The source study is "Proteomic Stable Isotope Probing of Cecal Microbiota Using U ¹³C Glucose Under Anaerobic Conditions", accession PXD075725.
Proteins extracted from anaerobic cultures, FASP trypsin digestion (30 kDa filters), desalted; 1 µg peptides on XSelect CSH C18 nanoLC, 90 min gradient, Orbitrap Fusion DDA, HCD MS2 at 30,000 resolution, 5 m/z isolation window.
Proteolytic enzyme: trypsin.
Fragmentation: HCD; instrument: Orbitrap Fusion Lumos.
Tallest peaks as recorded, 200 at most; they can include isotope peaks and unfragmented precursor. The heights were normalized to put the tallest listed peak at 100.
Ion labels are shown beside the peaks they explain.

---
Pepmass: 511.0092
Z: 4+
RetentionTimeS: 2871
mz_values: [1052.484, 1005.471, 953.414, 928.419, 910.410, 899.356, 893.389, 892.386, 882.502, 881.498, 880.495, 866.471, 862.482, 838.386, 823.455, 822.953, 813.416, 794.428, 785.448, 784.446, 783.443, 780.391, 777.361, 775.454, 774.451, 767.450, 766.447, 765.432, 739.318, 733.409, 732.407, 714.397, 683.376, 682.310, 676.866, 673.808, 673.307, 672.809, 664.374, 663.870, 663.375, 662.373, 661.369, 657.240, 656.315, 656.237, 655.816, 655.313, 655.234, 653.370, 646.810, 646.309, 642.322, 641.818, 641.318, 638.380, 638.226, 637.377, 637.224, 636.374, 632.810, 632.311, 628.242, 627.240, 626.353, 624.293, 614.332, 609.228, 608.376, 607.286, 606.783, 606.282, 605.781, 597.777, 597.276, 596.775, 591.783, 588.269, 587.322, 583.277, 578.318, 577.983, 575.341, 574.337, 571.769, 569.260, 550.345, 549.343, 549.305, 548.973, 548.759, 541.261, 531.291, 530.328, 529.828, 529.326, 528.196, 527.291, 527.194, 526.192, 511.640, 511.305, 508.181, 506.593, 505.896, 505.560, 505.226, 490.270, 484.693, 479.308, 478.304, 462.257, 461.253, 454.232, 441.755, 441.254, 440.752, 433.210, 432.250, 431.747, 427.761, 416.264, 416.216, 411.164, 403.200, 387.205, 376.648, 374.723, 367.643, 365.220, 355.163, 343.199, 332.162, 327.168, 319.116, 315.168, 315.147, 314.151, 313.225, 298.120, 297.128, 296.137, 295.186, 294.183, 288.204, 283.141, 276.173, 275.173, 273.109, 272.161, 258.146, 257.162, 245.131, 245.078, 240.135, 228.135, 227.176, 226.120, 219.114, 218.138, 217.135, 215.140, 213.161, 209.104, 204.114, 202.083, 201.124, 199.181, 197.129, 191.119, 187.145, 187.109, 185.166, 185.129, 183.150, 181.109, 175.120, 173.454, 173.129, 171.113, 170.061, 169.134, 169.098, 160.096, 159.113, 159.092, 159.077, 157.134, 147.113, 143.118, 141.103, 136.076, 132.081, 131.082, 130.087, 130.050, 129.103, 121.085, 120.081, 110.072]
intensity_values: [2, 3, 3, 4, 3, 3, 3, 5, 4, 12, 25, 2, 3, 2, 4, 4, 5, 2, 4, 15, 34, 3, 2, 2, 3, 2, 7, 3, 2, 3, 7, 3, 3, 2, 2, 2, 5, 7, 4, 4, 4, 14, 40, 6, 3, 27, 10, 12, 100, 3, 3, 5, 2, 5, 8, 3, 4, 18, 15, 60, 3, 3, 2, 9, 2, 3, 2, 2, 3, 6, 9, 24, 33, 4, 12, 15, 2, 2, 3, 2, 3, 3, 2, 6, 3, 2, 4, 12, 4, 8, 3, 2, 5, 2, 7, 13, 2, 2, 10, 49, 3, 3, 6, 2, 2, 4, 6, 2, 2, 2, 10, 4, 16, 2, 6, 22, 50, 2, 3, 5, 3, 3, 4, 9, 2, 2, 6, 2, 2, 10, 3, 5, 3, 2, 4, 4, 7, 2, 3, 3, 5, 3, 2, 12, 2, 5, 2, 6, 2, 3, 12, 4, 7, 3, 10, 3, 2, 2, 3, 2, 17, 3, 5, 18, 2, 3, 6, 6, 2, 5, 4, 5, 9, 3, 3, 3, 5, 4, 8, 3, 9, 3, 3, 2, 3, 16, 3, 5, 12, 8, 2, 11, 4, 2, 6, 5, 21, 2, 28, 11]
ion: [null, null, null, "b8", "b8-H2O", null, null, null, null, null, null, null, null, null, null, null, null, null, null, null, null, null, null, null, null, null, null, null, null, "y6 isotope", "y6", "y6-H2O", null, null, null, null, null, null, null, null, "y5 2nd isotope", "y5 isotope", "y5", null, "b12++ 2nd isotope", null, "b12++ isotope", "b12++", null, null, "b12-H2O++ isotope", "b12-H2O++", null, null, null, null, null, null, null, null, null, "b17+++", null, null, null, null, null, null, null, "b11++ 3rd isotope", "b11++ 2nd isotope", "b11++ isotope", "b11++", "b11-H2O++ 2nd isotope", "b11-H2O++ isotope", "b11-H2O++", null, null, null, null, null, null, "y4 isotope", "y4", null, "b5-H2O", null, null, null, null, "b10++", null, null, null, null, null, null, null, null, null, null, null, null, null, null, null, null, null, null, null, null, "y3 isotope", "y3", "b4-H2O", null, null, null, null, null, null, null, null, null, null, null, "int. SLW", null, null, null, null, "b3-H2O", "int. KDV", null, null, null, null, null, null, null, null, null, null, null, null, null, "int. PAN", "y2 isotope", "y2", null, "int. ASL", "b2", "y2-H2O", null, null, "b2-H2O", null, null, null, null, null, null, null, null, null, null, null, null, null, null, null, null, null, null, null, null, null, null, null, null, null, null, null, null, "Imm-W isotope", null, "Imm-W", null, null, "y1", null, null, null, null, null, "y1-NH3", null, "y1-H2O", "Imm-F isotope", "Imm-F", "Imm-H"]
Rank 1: EKDVDGFHPANVASLWQK - 99%
PTMs: none
Molecular formula: C92H137N25O28
Bonds covered: 10 of 17
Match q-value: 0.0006
Observed mass: 2040.008 Da